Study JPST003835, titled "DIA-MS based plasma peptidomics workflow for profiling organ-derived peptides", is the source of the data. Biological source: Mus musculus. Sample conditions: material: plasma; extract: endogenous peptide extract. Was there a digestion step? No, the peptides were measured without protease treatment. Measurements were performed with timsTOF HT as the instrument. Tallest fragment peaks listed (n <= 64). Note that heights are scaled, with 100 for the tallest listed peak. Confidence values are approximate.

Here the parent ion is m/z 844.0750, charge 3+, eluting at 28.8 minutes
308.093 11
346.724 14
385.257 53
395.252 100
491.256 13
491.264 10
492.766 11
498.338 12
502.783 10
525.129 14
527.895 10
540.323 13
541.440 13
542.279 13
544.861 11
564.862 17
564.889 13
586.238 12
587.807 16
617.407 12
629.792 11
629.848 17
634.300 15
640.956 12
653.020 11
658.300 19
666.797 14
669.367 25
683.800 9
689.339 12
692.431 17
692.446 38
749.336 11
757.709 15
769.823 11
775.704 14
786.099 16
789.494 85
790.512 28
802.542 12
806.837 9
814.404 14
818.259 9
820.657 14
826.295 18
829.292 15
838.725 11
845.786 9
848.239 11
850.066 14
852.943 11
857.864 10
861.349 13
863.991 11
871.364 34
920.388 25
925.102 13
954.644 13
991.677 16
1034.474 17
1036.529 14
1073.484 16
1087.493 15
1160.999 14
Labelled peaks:
385.257 y3 +PRL
498.338 y4 +L
692.446 y6 +PP
346.724 y6^2
789.494 y7 +P
395.252 y7^2
689.339 y12^2
669.367 b6
491.256 b10^2
634.300 b13^2 +GDN
749.336 b15^2 +DD
806.837 b16^2 +D
871.364 b17^2 +E
1073.484 b21^2
Rank 1: IVRGDQPGASGDNDDDEPPPLPRL
ID confidence: probable, 90%
Competing matches: none found
Modifications: none
Elemental formula: C106H168N32O40
Theoretical neutral mass: 2529.2096 Da
Matched intensity: 39%
Bonds covered: 10 of 23
Observed mass: 2529.203 Da
Residues whose order the peaks leave open: I1-Q6, P7-S10, G11-D12, P22-L24